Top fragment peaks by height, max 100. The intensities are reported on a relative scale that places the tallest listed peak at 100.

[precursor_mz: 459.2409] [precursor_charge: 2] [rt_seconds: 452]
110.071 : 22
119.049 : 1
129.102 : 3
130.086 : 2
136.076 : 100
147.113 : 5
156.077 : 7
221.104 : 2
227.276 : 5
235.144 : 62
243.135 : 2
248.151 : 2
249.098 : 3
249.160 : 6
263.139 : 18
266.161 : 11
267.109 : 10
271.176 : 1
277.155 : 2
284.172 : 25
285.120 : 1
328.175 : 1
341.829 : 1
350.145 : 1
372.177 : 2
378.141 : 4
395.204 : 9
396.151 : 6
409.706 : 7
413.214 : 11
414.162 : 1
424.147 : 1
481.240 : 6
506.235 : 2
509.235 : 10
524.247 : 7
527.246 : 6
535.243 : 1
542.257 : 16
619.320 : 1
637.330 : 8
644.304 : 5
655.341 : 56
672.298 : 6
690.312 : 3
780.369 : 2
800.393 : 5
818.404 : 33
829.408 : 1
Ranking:
1. VYLEEHK	99%
PTMs: none
Formula: C42H64N10O13
Monoisotopic mass: 916.4654 Da
Error: +2.0 ppm
Bond coverage: 6 of 6
Neutral mass: 916.467 Da
Order not shown by the fragments: none
Peak identities:
  136.08 imm. Y
  235.14 a2+
  655.34 y5+
  818.40 y6+
  284.17 y2+
  110.07 imm. H
  263.14 b2+
  542.26 y4+
  266.16 y2-H2O+
  413.21 y3+
  509.24 internal LEEH
  267.11 internal EH
  395.20 y3-H2O+
  637.33 y5-H2O+
  524.25 y4-H2O+
  409.71 y6++
  396.15 internal EEH
  249.16 internal YL-CO
  800.39 y6-H2O+
  147.11 y1+
  378.14 internal EEH-H2O
  129.10 y1-H2O+
  249.10 internal EH-H2O
  243.14 internal LE
  277.16 internal YL
  130.09 y1-NH3+
  372.18 internal LEE
  328.18 y5++
  535.24 internal YLEE

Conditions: Protease: trypsin. Spectra were acquired by HCD fragmentation.